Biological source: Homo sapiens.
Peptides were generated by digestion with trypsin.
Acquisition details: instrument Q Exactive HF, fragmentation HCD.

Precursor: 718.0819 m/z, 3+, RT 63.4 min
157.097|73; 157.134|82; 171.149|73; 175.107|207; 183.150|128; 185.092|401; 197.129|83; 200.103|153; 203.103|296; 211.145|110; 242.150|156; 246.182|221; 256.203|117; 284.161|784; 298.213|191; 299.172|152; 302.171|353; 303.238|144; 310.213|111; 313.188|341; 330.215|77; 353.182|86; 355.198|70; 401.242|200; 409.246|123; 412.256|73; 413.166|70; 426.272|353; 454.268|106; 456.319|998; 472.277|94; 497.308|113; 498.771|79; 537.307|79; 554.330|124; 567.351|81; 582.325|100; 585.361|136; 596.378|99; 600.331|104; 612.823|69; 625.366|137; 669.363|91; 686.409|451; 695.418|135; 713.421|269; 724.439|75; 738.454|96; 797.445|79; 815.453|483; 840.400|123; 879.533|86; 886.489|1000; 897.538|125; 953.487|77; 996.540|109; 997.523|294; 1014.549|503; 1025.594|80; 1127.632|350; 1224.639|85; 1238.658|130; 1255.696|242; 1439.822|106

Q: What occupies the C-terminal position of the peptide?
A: Residue: lysine (K).

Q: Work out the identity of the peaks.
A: 246.18 y2 +VK, 456.32 y4 +PI, 585.36 y5 +E, 686.41 y6 +T, 815.45 y7 +E, 886.49 y8 +A, 1014.55 y9 +Q, 1127.63 y10 +L, 1255.70 y11 +Q, 1439.82 y12 +K[Propionyl], 203.10 b2 +TT, 302.17 b3 +V, 401.24 b4 +V, 472.28 b5 +A, 600.33 b6 +Q, 713.42 b7 +L, 897.54 b8 +K[Propionyl], 1025.59 b9 +Q, 567.35 y5-H2O, 797.45 y7-H2O, 996.54 y9-H2O, 997.52 y9-NH3, 498.77 y9-H2O++, 1238.66 y11-NH3, 185.09 b2-H2O, 284.16 b3-H2O, 454.27 b5-H2O, 582.33 b6-H2O, 879.53 b8-H2O, 625.37 b11-NH3++, 175.11 a2, 183.15 int(PI-CO), 200.10 int(AQ), 211.15 int(PI), 242.15 int(QL), 298.21 int(LK[Propionyl]), 299.17 int(VAQ), 310.21 int(PIV), 313.19 int(K[Propionyl]Q), 412.26 int(VAQL), 426.27 int(QLK[Propionyl]), 497.31 int(AQLK[Propionyl]), 554.33 int(QLK[Propionyl]Q)

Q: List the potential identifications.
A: TTVVAQLK[Propionyl]QLQAETEPIVK
Match probability: 90%

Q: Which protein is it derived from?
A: Eukaryotic translation initiation factor 3 subunit E (EIF3E, P60228), residues 75 to 93.

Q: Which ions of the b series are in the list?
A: b2, b3, b4, b5, b6, b7, b8 and b9.